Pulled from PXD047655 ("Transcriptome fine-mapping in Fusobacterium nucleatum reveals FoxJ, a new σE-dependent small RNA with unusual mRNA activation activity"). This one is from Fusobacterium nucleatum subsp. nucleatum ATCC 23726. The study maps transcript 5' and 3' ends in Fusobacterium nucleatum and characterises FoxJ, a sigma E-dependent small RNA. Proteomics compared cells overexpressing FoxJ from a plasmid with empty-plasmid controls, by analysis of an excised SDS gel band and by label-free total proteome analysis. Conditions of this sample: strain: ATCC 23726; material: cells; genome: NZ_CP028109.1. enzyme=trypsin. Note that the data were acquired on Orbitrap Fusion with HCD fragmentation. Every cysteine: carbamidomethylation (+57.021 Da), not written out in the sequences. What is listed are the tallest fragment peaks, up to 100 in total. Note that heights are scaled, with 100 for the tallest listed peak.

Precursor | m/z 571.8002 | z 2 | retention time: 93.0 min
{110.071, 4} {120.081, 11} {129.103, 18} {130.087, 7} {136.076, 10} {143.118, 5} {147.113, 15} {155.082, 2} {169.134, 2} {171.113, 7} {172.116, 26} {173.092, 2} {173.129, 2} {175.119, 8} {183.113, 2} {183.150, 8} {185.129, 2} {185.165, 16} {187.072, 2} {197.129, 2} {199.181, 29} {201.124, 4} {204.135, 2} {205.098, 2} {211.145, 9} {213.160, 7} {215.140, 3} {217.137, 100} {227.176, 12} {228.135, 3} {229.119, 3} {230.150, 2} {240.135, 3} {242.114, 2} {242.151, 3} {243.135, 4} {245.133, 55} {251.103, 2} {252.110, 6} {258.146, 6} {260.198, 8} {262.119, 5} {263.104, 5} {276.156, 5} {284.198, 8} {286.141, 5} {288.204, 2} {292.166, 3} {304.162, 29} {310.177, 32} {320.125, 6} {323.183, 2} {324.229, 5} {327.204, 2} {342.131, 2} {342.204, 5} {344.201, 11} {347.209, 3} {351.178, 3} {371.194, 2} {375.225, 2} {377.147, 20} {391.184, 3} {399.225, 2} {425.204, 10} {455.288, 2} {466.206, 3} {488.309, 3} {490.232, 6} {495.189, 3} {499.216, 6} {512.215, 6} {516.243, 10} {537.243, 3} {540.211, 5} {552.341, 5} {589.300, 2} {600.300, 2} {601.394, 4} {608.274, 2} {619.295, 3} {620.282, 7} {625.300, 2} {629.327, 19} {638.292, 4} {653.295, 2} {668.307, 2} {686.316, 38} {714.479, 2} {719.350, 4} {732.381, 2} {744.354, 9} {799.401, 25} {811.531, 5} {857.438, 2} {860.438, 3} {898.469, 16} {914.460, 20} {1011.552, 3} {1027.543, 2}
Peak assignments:
ion	m/z
y1	147.11
y2	310.18
y3	425.20
y6	686.32
y7	799.40
y8	898.47
y9	1011.55
b2	245.13
b3	344.20
y1-H2O	129.10
y1-NH3	130.09
y2-H2O	292.17
y6-H2O	668.31
a2	217.14
IG-CO internal	143.12
IG internal	171.11
LV-CO internal	185.17
GF internal	205.10
LV internal	213.16
IGG internal	228.14
GGF internal	262.12
FD internal	263.10
GFD internal	320.13
VIGG internal	327.20
GGFD internal	377.15
imm(F)	120.08
imm(Y)	136.08
Potential peptides:
  MLVIGGFDYK 0.99
Formula: C54H83N11O14S
Calculated monoisotopic mass: 1141.5842 Da
Explained intensity: 53%
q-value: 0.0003
Organism: Fusobacterium nucleatum
Neutral mass: 1141.586 Da
Order not shown by the fragments: G5-F7
Likely interfering peptide: LLGLDLPDER/2 at m/z 570.82, with y1 175.12, b2 227.18, b3 284.20, y2 304.16, y4 516.24, y5 629.33, y6 744.35, y7 857.44, y8 914.46, y9 1027.54